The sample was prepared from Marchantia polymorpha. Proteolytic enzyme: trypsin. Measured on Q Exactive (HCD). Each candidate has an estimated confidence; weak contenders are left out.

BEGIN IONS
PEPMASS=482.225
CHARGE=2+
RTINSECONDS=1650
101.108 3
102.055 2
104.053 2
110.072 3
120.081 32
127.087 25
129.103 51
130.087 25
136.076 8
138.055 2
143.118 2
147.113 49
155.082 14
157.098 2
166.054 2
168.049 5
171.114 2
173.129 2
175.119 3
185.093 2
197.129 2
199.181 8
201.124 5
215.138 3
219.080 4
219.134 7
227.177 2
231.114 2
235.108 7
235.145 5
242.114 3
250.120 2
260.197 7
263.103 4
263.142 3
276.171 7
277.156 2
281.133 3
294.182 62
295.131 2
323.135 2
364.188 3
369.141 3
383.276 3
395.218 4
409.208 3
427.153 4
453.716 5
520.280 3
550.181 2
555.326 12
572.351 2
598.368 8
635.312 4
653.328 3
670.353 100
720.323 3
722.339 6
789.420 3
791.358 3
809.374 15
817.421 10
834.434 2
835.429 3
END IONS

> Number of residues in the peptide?
Residues: 9.

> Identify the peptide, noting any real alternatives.
GPSSDMELK (99%)

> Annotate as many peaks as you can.
Imm-K 101.108 | Imm-E 102.055 | Imm-M 104.053 | a2 127.087 | y1-H2O 129.103 | y1-NH3 130.087 | y1 147.113 | b2 155.082 | b3 242.114 | y2 260.197 | y8 2+ 453.716 | y4 520.280 | y5 635.312 | y6 722.339 | y7-H2O 791.358 | y7 809.374

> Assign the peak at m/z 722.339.
m/z 722.339 is due to y6, that is, the last 6 residues (SDMELK), charge 1+.